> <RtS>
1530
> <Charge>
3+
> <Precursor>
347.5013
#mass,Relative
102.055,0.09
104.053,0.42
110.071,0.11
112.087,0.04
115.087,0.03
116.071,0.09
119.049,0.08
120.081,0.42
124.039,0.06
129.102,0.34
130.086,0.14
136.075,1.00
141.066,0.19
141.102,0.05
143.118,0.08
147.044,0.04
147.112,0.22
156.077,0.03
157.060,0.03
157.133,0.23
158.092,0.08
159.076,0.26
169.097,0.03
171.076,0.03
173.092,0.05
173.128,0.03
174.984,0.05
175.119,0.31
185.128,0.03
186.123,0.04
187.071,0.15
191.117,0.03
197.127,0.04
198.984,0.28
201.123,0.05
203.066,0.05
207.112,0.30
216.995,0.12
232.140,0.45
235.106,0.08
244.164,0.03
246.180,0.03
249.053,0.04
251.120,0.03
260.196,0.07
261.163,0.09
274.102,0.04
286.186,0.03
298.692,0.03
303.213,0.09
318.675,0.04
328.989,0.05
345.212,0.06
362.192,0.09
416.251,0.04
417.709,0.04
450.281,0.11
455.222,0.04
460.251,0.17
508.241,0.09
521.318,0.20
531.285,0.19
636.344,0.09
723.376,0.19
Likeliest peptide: MGESDAFKR (good, 90%)
PTMs: none
Theoretical neutral mass: 1039.4757 Da
Precursor error: +6.1 ppm
Cleavages seen: 7 of 8
Observed mass: 1039.482 Da
Order taken from the database: G2-E3
Annotation:
imm E 102.055
imm M 104.053
imm R-NH3 112.087
imm F 120.081
y1-NH3 158.092
y1 175.119
y4 2+ 261.163
GES internal 274.102
y2-NH3 286.186
y2 303.213
y5 2+ 318.675
y6 2+ 362.192
y7-H2O 2+ 417.709
y3 450.281
y8 2+ 455.222
y4 521.318
y5 636.344
y6 723.376

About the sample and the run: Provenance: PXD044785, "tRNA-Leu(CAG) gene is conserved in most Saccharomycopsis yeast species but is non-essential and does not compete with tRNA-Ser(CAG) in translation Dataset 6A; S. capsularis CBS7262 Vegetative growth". Organism of origin: Saccharomycopsis capsularis. Digestion: trypsin. Spectra were acquired by HCD fragmentation; the instrument was Q Exactive.